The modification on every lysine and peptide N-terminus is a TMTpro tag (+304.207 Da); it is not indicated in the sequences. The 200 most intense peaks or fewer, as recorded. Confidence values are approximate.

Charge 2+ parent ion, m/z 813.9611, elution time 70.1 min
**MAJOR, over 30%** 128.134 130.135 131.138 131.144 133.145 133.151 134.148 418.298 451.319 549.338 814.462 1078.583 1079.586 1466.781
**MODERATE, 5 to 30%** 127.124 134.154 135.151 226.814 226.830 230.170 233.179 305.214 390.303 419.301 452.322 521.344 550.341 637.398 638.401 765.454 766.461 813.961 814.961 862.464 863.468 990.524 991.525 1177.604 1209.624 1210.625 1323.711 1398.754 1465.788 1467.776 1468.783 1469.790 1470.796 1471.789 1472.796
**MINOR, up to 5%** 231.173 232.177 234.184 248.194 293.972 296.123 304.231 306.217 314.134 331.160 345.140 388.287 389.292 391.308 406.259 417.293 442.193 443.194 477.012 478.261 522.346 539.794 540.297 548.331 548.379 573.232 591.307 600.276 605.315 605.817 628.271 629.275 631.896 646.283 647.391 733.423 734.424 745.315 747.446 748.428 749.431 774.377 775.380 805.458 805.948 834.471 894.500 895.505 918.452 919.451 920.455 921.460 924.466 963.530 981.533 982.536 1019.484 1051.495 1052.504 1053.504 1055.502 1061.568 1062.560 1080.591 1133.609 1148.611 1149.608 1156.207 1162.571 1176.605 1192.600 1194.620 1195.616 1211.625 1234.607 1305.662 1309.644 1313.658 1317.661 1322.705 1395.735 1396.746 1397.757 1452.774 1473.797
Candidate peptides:
1) LMPSEQWK [99%]
Modifications: only the fixed ones | Molecular formula: C62[13C]14H121N13[15N]4O19S | Explained intensity: 63% | Backbone bonds with an ion: 7 of 7 | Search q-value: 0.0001
Ion assignments: 127.124 reporter, 128.134 reporter, 130.135 reporter, 131.138 reporter, 131.144 reporter, 133.145 reporter, 133.151 reporter, 134.148 reporter, 134.154 reporter, 135.151 reporter, 296.123 int PSE-H2O, 305.214 intact tag, 306.217 intact tag isotope, 314.134 int PSE, 345.140 int SEQ, 390.303 a1+, 391.308 a1+ isotope, 418.298 b1+, 419.301 b1+ isotope, 442.193 int PSEQ, 443.194 int PSEQ isotope, 451.319 y1+, 452.322 y1+ isotope, 521.344 a2+, 522.346 a2+ isotope, 539.794 y6++, 540.297 y6++ isotope, 549.338 b2+, 550.341 b2+ isotope, 605.315 y7++, 605.817 y7++ isotope, 628.271 int PSEQW, 629.275 int PSEQW isotope, 637.398 y2+, 638.401 y2+ isotope, 733.423 b4+, 734.424 b4+ isotope, 747.446 y3-H2O+, 748.428 y3-NH3+, 749.431 y3-NH3+ isotope, 765.454 y3+, 766.461 y3+ isotope, 813.961 precursor++, 834.471 a5+, 862.464 b5+, 863.468 b5+ isotope, 894.500 y4+, 981.533 y5+, 982.536 y5+ isotope, 990.524 b6+, 991.525 b6+ isotope, 1078.583 y6+, 1148.611 a7+, 1176.605 b7+, 1192.600 y7-NH3+, 1209.624 y7+

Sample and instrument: The protease used was trypsin. MS/MS acquired on Orbitrap Fusion Lumos.